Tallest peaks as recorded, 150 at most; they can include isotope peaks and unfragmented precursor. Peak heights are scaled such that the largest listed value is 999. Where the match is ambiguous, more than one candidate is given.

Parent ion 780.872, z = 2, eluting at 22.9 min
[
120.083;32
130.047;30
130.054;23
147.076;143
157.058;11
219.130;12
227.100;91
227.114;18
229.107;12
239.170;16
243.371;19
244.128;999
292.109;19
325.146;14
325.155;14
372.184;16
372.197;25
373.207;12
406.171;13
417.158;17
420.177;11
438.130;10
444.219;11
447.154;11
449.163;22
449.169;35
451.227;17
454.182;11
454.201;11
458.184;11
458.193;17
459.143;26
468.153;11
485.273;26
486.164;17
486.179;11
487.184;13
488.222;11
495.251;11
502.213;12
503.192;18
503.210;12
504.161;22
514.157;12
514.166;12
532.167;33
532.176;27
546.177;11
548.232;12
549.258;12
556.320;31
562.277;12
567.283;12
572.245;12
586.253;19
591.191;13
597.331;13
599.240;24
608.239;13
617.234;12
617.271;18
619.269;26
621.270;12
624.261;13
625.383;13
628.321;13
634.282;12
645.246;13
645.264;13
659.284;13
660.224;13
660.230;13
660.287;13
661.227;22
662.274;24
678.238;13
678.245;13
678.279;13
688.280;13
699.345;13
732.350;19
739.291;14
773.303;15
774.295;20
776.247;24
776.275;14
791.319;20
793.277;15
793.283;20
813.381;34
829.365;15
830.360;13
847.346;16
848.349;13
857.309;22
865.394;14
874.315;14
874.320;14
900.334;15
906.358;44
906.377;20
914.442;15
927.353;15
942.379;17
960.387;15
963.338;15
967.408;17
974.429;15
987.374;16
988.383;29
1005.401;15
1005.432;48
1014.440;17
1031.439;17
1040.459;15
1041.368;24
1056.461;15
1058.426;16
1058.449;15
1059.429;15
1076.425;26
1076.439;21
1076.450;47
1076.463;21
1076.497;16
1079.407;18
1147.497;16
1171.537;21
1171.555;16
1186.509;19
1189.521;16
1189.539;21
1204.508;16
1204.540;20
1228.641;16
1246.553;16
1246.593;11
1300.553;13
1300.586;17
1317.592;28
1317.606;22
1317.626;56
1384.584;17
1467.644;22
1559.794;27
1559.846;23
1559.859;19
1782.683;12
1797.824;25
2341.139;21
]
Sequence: IDNDGFEDVAIGAPQ
Confidence: 99%
Modifications: none; Calculated monoisotopic mass: 1559.7104 Da; Intensity explained: 46%; Protein: Integrin alpha-4 (ITGA4, P13612); Location: 378-392; Species: Homo sapiens; Observed mass: 1559.729 Da; Order not fixed by the main ion series: I1-D4, G5-F6
Labelled peaks: 147.076 y1 | 244.128 y2 | 372.184 y4 | 485.273 y5 | 556.320 y6 | 458.193 b4 | 662.274 b6 | 791.319 b7 | 906.358 b8 | 1005.401 b9 | 1076.450 b10 | 1189.539 b11 | 1246.553 b12 | 1317.592 b13 | 130.047 y1-17 | 227.100 y2-17 | 325.155 b3-18 | 645.246 b6-17 | 773.303 b7-18 | 774.295 b7-17 | 988.383 b9-17 | 1058.449 b10-18 | 1171.537 b11-18 | 1300.586 b13-17 | 634.282 a6 | 449.163 int(DGFE) | 120.083 immonium F

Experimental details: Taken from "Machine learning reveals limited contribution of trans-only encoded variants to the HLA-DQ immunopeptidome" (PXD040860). The sample analysed here came from Homo sapiens. No protease digestion was performed before the peptides were measured. MS used: TripleTOF 5600.